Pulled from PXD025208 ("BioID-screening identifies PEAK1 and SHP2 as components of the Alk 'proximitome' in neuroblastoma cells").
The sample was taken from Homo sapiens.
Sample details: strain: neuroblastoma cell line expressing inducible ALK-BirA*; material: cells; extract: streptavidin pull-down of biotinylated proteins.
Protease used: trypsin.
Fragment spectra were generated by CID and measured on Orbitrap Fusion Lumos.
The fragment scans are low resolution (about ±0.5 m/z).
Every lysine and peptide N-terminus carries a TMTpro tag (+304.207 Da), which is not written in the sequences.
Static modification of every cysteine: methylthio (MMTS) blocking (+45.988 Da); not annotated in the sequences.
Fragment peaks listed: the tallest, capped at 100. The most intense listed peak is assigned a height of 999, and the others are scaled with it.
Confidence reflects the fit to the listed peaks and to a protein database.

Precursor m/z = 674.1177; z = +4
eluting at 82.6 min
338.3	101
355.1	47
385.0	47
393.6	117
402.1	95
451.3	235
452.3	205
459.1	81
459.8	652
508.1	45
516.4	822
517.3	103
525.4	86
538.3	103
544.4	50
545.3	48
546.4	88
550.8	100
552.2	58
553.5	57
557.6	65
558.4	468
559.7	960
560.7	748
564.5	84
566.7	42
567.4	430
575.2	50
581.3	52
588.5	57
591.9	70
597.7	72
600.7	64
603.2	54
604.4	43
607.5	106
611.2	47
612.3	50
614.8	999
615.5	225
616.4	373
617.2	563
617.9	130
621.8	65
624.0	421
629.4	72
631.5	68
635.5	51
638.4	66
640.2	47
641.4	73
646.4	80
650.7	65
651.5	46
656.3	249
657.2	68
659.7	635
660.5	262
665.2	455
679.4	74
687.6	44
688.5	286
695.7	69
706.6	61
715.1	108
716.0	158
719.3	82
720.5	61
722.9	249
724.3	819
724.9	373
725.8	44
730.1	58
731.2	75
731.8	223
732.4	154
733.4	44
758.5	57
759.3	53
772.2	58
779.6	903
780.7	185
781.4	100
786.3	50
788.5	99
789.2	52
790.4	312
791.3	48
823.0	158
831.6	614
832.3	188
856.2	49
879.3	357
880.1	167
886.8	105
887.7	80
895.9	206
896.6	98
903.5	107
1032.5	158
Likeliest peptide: AGIEDIETLESLSLDQHSK
Confidence: firm, 99%
Not ruled out: none in contention
Modified residues: only the fixed ones | Precursor mass error: +0.0 ppm | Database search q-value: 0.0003 | Source protein: PDZ domain-containing protein 8 (PDZD8, Q8NEN9) | Residues: 1096-1114 | Order not shown by the fragments: A1-I3, E4-D5, T8-L9, D15-H17
Ion assignments: 451.3 y1 +K | 538.3 y2 +S | 459.8 y5++ +DQH | 516.4 y6++ +L | 616.4 y8++ +LS | 659.7 y9++ +S | 724.3 y10++ +E | 831.6 y12++ +TL | 895.9 y13++ +E | 546.4 b3 +AGI | 790.4 b5 +ED | 903.5 b6 +I | 1032.5 b7 +E | 624.0 b9++ +TL | 688.5 b10++ +E | 731.8 b11++ +S | 788.5 b12++ +L | 722.9 b11-H2O++ | 779.6 b12-H2O++ | 338.3 y3++ or b4++ | 791.3 b5 isotope